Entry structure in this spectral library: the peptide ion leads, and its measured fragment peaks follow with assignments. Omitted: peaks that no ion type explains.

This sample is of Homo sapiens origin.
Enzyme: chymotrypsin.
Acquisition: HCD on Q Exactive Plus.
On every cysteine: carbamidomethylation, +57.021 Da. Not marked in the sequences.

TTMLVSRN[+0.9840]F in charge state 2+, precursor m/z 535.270
m/z=104.053 ab=47 ion=immonium M
m/z=120.081 ab=15 ion=immonium F
m/z=166.086 ab=11 ion=y1
m/z=175.107 ab=48 ion=a2
m/z=185.092 ab=34 ion=b2-H2O
m/z=203.102 ab=43 ion=b2
m/z=205.100 ab=10 ion=int(TM-CO)
m/z=217.136 ab=26 ion=int(ML-CO)
m/z=233.094 ab=6 ion=int(TM)
m/z=245.132 ab=12 ion=int(ML)
m/z=281.112 ab=3 ion=y2
m/z=316.132 ab=36 ion=b3-H2O
m/z=334.142 ab=12 ion=b3
m/z=343.208 ab=2 ion=int(VSR)
m/z=344.200 ab=3 ion=int(MLV)
m/z=419.230 ab=3 ion=a4
m/z=420.188 ab=3 ion=y3-NH3
m/z=437.216 ab=7 ion=y3
m/z=447.224 ab=4 ion=b4
m/z=507.220 ab=4 ion=y4-NH3
m/z=524.245 ab=54 ion=y4
m/z=623.313 ab=99 ion=y5
m/z=736.397 ab=86 ion=y6
m/z=867.436 ab=100 ion=y7
m/z=968.487 ab=6 ion=y8
Chance of being right: 0.99